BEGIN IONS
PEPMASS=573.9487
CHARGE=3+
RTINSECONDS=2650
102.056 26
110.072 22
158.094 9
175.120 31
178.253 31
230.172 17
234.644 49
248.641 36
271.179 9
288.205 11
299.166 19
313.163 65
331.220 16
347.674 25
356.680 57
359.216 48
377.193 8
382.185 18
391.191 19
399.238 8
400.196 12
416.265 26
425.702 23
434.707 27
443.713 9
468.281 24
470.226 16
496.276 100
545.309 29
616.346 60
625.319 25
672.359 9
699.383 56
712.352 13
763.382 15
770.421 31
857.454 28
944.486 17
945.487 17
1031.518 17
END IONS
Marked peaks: 175.120 is y1 +R; 288.205 is y2 +L; 416.265 is y3 +Q; 545.309 is y4 +E; 616.346 is y5 +A; 763.382 is y6 +M[Oxidation]; 359.216 is b1 +[TMT6plex]-Q[Deamidated]; 496.276 is b2 +H; 248.641 is b2 2+; 625.319 is b3 +E; 313.163 is b3 2+; 712.352 is b4 +S; 356.680 is b4 2+; 400.196 is b5 2+ +S; 443.713 is b6 2+ +S; 158.094 is y1-NH3; 271.179 is y2-NH3; 399.238 is y3-NH3; 699.383 is y6-CH4SO; 770.421 is y7-CH4SO; 857.454 is y8-CH4SO; 944.486 is y9-CH4SO; 1031.518 is y10-CH4SO; 347.674 is b4-H2O 2+; 391.191 is b5-H2O 2+; 434.707 is b6-H2O 2+; 470.226 is b7-H2O 2+; 331.220 is a1; 468.281 is a2; 102.056 is immonium E; 110.072 is immonium H; 230.172 is whole tag; 945.487 is y9-CH4SO iso1
Ranking:
1) [TMT6plex]-Q[Deamidated]HESSSAM[Oxidation]AEQLR	0.99
Chemical formula: C66[13C]4H115N20[15N]O27S; Precursor mass error: +8.5 ppm; Share of listed intensity explained: 85%; Bonds covered: 12 of 12; Taxon: Desulfitobacterium hafniense; Order not shown by the fragments: none

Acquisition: Taxonomy: Desulfitobacterium hafniense DCB-2. Sample details: strain: DCB-2; material: cells; extract: OFF-Gel peptide fraction; fraction: 02. enzyme=trypsin. How were the spectra acquired? On Orbitrap Fusion Lumos, using HCD.